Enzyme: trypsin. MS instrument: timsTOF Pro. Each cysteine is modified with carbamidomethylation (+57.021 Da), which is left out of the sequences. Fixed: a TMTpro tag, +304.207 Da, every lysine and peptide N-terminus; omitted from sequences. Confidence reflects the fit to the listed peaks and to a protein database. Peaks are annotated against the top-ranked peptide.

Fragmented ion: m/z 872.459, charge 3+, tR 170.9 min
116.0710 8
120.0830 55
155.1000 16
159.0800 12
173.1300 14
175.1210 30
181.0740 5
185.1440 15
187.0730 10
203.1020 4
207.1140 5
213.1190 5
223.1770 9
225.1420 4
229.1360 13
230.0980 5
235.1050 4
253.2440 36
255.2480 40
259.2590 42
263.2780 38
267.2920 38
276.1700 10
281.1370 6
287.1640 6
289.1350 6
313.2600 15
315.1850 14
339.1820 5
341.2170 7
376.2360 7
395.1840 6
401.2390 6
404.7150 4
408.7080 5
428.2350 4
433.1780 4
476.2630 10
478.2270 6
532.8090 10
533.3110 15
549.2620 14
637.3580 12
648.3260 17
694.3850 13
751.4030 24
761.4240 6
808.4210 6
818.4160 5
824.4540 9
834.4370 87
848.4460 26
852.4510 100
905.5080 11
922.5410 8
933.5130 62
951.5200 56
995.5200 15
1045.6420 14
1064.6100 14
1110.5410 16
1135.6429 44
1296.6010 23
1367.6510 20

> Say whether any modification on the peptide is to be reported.
No, none to report.

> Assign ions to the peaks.
* 852.4510 = b6
* 834.4370 = b6-H2O
* 933.5130 = b7-H2O
* 951.5200 = b7
* 120.0830 = immonium F
* 1135.6429 = b9
* 175.1210 = y1
* 848.4460 = y8
* 751.4030 = b5
* 1296.6010 = y12
* 1367.6510 = y13
* 648.3260 = y6
* 1110.5410 = y10
* 995.5200 = y9
* 549.2620 = y5
* 1064.6100 = b8
* 694.3850 = b4
* 637.3580 = b3
* 276.1700 = y2
* 187.0730 = internal GE
* 824.4540 = a6
* 761.4240 = y7
* 478.2270 = y4

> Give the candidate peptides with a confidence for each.
AFNGGTVLAIAGEDFSIVASDTR
Estimated probability: 99%